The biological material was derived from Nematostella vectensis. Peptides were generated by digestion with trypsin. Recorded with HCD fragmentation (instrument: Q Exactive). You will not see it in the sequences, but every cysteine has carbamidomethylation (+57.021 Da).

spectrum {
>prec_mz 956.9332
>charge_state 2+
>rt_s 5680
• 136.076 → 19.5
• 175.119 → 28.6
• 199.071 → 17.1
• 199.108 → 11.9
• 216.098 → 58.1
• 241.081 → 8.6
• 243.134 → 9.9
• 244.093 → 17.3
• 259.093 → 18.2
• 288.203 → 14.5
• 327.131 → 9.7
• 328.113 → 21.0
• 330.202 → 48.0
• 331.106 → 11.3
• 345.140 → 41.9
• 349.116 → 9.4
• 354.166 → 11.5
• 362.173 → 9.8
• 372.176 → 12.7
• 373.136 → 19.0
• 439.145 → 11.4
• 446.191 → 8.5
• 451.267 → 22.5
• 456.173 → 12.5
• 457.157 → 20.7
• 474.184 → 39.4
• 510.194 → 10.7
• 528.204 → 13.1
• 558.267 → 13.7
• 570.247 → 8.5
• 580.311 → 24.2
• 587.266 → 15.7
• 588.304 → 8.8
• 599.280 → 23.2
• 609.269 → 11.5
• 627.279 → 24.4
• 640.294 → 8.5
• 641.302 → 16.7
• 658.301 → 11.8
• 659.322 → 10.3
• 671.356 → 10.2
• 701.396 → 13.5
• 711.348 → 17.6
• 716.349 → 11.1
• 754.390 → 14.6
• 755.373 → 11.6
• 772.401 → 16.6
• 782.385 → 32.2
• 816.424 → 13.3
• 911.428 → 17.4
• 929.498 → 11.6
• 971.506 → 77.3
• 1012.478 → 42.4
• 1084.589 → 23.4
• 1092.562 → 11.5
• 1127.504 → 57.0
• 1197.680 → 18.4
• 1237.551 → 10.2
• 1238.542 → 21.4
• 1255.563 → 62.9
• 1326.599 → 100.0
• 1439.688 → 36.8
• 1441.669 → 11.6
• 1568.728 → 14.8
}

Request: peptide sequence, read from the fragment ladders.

The 2+ precursor at m/z 956.9332 corresponds to a neutral mass of 1911.852 Da.

The y ladder begins at 19.018 (water plus a proton) and is read from the C-terminus:
y1 175.119: +156.101 = R
y2 288.203: +113.084 = L/I
y3 451.267: +163.064 = Y
y4 580.311: +129.044 = E
y5 711.348: +131.037 = M
y6 782.385: +71.037 = A
y7 911.428: +129.043 = E
y8 1012.478: +101.050 = T
y9 1127.504: +115.026 = D
y10 1255.563: +128.059 = Q
y11 1326.599: +71.036 = A
y12 1439.688: +113.089 = L/I
y13 1568.728: +129.040 = E
Going from the last y ion to the whole peptide (MH+): 344.13 = an unassigned stretch

The b series goes from the N-terminus, and its starting value is a proton (1.007):
b2 216.098: +215.091 = perhaps N + T, or Q + S (order unknown)
b3 345.140: +129.042 = E
b4 474.184: +129.044 = E
b5 587.266: +113.082 = L/I
b6 658.301: +71.035 = A

Combined: <gap 215.091>EELAQDTEAMEYLR. These steps give only the mass of each gap. L = Leu or Ile.

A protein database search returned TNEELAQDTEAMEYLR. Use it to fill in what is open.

215.091 Da is TN, whose residues add up to 215.091.
The whole peptide comes to 1911.852 Da, against 1911.852 measured.

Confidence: 0.99
Matched peaks: imm. Y at 136.076, y1 at 175.119, b2-NH3 at 199.071, b2 at 216.098, internal-EE-H2O at 241.081, internal-EL at 243.134, internal-NE at 244.093, internal-EE at 259.093, y2 at 288.203, b3-H2O at 327.131, b3-NH3 at 328.113, b3 at 345.140, internal-EEL-H2O at 354.166, internal-EEL at 372.176, internal-NEE at 373.136, a4 at 446.191, y3 at 451.267, b4-H2O at 456.173, b4-NH3 at 457.157, b4 at 474.184, b5-NH3 at 570.247, y4 at 580.311, b5 at 587.266, b6-H2O at 640.294, b6 at 658.301, y5 at 711.348, y6 at 782.385, y7 at 911.428, y8 at 1012.478, y9 at 1127.504, y10-H2O at 1237.551, y10-NH3 at 1238.542, y10 at 1255.563, y11 at 1326.599, y12 at 1439.688, y13 at 1568.728